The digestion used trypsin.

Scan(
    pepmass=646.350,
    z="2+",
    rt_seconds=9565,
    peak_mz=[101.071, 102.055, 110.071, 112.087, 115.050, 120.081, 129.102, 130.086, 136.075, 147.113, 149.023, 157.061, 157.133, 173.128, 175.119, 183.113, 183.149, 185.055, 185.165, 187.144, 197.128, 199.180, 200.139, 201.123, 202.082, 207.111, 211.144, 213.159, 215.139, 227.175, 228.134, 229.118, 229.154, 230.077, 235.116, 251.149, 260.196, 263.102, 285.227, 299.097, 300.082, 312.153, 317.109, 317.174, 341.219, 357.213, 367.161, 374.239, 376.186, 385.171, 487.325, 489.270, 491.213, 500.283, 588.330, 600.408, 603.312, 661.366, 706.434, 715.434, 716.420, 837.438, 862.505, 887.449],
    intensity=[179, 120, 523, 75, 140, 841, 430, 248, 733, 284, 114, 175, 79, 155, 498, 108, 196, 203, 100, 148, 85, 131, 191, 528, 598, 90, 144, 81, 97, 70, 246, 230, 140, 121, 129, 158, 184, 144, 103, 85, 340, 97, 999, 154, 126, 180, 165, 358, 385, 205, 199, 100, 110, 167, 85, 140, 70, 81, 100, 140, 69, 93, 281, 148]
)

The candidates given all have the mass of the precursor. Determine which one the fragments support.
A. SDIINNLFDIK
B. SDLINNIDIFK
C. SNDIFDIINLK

Answer C: SNDIFDIINLK. Matching the b and y ions to the spectrum gives 2 for A, 1 for B and 9 for C.

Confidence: high, 99%
Peak labels: 317.109 (b3); 120.081 (imm F); 202.082 (b2); 129.102 (y1-H2O); 376.186 (internal DIF); 374.239 (y3); 300.082 (b3-NH3); 147.113 (y1); 862.505 (y7); 130.086 (y1-NH3); 185.055 (b2-NH3); 487.325 (y4); 260.196 (y2); 357.213 (y3-NH3); 715.434 (y6); 600.408 (y5); 341.219 (internal IIN); 491.213 (internal DIFD); 489.270 (internal IFDI); 299.097 (b3-H2O)